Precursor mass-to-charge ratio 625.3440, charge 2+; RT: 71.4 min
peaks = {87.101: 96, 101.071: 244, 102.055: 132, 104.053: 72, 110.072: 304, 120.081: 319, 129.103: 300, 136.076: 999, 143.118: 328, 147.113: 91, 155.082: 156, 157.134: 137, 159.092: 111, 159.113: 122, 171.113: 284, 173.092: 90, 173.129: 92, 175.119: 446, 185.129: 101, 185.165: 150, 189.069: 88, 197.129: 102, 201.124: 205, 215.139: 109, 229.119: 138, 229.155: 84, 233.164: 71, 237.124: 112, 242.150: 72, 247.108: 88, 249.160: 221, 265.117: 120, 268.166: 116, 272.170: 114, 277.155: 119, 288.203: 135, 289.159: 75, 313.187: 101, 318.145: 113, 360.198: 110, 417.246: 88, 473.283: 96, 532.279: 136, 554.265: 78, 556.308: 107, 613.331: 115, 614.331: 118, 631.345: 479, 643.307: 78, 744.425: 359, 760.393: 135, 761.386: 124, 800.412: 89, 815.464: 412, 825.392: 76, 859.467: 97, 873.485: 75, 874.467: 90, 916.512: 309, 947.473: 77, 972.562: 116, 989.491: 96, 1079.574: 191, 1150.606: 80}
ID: VAYTALVDELR, 99%
Precursor error: +1.6 ppm
Explained intensity: 49%
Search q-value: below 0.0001
Protein: RNA polymerase sigma-70 factor, group 3 (MXAN_2204, Q1DA97)
Organism: Myxococcus xanthus
Precursor neutral mass: 1248.673 Da
Residues whose order the peaks leave open: V7-D8
Assignments:
102.055 → Imm-E
136.076 → Imm-Y
143.118 → a(2)
155.082 → internal TA-H2O
157.134 → internal AL-CO
171.113 → b(2)
173.092 → internal TA
175.119 → y(1)
185.129 → internal AL
237.124 → internal YT-CO
247.108 → internal YT-H2O
265.117 → internal YT
288.203 → y(2)
417.246 → y(3)
613.331 → y(5)-H2O
631.345 → y(5)
744.425 → y(6)
815.464 → y(7)
916.512 → y(8)
1079.574 → y(9)
1150.606 → y(10)

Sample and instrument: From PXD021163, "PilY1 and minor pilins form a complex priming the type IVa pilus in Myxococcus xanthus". The analysed material came from Myxococcus xanthus DK 1622. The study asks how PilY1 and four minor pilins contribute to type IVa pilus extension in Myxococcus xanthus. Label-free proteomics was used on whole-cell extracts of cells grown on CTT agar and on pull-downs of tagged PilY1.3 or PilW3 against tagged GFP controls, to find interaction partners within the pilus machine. The sample: strain: DK1622 derivative. Enzyme: trypsin. The experiment used Q Exactive as its mass spectrometer.